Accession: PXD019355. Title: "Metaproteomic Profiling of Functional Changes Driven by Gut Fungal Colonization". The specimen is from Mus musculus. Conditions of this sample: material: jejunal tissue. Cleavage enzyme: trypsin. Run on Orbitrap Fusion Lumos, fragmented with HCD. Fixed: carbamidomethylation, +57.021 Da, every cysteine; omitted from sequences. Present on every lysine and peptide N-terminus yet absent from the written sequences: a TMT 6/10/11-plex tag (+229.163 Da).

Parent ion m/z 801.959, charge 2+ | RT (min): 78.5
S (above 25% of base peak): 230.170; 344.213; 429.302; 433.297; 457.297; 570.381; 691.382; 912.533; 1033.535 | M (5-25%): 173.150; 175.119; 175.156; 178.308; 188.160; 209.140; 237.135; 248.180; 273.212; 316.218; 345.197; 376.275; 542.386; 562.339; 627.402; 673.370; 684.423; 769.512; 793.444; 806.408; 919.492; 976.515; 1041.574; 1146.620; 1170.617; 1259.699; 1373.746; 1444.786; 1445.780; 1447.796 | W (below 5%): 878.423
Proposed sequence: NIIGGLDEEGK
Est. probability: 99%
Lower-ranked matches: none close
Mods: only the fixed ones
Elemental formula: C64[13C]8H121N15[15N]2O23
Theoretical neutral mass: 1601.9030 Da
Bonds covered: 10 of 10
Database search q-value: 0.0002
Measured neutral mass: 1601.903 Da
Stretches of unproven order: none
Labelled peaks:
mz,ion
230.170,cleaved tag
316.218,a1
344.213,b1
376.275,y1
429.302,a2
433.297,y2
457.297,b2
542.386,a3
562.339,y3
570.381,b3
627.402,b4
673.370,y4-H2O
684.423,b5
691.382,y4
793.444,prec-NH3 2+
806.408,y5
912.533,b7
919.492,y6
976.515,y7
1033.535,y8
1041.574,b8
1146.620,y9
1170.617,b9
1259.699,y10